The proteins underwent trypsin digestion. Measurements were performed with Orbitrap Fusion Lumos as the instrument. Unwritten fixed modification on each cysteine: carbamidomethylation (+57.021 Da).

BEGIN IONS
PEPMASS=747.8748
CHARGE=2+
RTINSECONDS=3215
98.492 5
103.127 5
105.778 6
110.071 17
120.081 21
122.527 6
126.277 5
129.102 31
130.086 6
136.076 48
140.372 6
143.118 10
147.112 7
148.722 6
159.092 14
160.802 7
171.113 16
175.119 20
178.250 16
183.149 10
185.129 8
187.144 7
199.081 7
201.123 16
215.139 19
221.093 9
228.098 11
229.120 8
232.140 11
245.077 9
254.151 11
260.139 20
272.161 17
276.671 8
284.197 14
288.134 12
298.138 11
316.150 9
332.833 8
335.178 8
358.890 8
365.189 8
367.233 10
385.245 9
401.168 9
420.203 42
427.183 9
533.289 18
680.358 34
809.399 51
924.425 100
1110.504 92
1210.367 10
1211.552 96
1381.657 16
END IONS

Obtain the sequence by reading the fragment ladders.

Precursor m/z 747.8748, charge 2+, neutral mass 1493.735 Da.

y series, read from the C-terminus, starting from water plus a proton (19.018):
y1 175.119: +156.101 = R
y2 232.140: +57.021 = G
y4 420.203: +188.063 = a gap that could be G + M, or S + T
y5 533.289: +113.086 = L/I
y6 680.358: +147.069 = F
y7 809.399: +129.041 = E
y8 924.425: +115.026 = D
y9 1110.504: +186.079 = W
y10 1211.552: +101.048 = T
y12 1381.657: +170.105 = a gap that could be A + V, or G + L/I
Last y ion to MH+: 113.09 = L/I

From a start of one proton (1.007), the b ions read from the N-terminal end:
b2 171.113: +170.106 = a gap that could be A + V, or G + L/I
b3 284.197: +113.084 = L/I
b4 385.245: +101.048 = T

Between the cleavages of b 171.113 and y 1381.657, by the precursor mass: 57.02 = G

Sequence with mass gaps: LGLTWDEFL<gap 188.063>GR. L is written for L/I.

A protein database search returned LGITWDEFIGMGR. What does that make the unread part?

188.063: GM, 188.062 by calculation
The whole peptide comes to 1493.734 Da, against 1493.735 measured.

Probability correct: 0.99
Fragment matches:
924.43 y8
1211.55 y10
1110.50 y9
809.40 y7
420.20 y4
680.36 y6
120.08 F immonium
175.12 y1
260.14 internal TW-CO
215.14 internal IT
533.29 y5
272.16 internal GIT
1381.66 y12
171.11 b2
284.20 b3
159.09 W immonium
288.13 internal TW
254.15 internal GIT-H2O
232.14 y2
367.23 b4-H2O
143.12 a2
245.08 internal DE
385.25 b4
187.14 internal IT-CO